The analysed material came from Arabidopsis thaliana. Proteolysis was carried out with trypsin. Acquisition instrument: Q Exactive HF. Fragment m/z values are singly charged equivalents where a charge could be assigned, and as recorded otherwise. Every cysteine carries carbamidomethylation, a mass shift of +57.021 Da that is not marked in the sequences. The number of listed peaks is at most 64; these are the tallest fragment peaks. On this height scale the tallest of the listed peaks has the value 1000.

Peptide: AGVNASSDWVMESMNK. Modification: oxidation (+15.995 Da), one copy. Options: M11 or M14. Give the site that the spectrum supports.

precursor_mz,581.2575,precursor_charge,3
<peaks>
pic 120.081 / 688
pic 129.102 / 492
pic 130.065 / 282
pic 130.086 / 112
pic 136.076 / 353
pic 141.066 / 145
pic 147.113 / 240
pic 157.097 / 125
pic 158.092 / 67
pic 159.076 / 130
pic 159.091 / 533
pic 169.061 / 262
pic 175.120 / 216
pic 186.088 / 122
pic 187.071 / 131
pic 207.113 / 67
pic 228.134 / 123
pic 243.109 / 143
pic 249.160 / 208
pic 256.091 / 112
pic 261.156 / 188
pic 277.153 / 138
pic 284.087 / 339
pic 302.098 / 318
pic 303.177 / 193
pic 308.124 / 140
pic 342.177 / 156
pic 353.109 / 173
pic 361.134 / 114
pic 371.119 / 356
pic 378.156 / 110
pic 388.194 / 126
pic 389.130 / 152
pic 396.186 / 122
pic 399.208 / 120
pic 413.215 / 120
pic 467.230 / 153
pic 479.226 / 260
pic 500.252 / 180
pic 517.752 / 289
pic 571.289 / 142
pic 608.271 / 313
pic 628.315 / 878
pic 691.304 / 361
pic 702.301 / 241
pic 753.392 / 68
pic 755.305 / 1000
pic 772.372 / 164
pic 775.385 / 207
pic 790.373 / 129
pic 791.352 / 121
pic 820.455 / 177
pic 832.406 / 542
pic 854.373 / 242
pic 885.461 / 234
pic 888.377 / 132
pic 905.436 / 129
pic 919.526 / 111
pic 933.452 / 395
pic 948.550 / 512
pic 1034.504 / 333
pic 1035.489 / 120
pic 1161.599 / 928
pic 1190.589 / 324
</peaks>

Localized to M11: AGVNASSDWVM[+15.9949]ESMNK. Ion evidence (y4 at 479.226 and y5 at 608.271) fits M11, not M14.

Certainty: very strong
Labelled peaks: 147.113 -> y1, 261.156 -> y2, 479.226 -> y4, 608.271 -> y5, 755.305 -> y6, 378.156 -> y6(2+), 854.373 -> y7, 228.134 -> b3, 342.177 -> b4, 413.215 -> b5, 702.301 -> b8, 888.377 -> b9, 129.102 -> y1-18, 130.086 -> y1-17, 691.304 -> y6-64, 790.373 -> y7-64, 396.186 -> b5-17, 361.134 -> ASSD internal, 159.091 -> W immonium